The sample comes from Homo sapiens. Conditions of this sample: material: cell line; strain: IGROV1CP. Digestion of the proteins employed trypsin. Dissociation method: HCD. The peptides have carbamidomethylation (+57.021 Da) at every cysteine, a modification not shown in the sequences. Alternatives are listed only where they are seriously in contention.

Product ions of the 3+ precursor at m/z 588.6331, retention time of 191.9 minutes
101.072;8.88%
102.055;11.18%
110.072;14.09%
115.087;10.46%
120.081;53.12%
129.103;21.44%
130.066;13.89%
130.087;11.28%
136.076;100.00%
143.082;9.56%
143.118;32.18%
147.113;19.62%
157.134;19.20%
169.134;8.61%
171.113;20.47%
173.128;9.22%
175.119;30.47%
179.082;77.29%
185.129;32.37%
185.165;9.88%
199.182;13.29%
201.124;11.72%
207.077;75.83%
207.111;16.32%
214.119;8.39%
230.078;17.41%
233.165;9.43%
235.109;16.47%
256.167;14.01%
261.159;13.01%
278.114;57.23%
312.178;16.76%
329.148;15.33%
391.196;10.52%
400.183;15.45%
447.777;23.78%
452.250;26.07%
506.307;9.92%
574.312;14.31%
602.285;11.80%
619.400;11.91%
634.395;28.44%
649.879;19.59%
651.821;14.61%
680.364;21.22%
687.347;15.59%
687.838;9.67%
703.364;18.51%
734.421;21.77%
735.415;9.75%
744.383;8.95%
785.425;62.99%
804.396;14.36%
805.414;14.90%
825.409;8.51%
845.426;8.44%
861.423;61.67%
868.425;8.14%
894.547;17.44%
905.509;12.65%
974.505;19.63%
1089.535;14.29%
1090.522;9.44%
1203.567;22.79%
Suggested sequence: (carb)-YAIAVNDLGTEYVHR
Confidence in the match: near certain, 99%
Modifications: carbamylation on the N-terminus; Formula: C78H118N22O25; Calculated monoisotopic mass: 1762.8638 Da; Precursor error: +7.7 ppm; Bonds covered: 13 of 14; Protein match: Glutaminase kidney isoform, mitochondrial (GLS, O94925); Location: 293-307; Species: Homo sapiens
Peak annotations:
* 102.055 = imm(E)
* 110.072 = imm(H)
* 136.076 = imm(Y)
* 143.118 = AV-CO internal
* 157.134 = AI-CO internal
* 171.113 = AV internal
* 175.119 = y1
* 179.082 = a1
* 185.129 = AI internal
* 207.077 = b1
* 214.119 = VN internal
* 230.078 = ND internal
* 256.167 = AIA internal
* 278.114 = b2
* 312.178 = y2
* 329.148 = VND internal
* 391.196 = b3
* 400.183 = AVND internal
* 574.312 = y4
* 602.285 = y10^2
* 651.821 = y11^2
* 687.347 = y12^2
* 703.364 = y5
* 804.396 = y6
* 861.423 = y7
* 974.505 = y8
* 1089.535 = y9
* 1203.567 = y10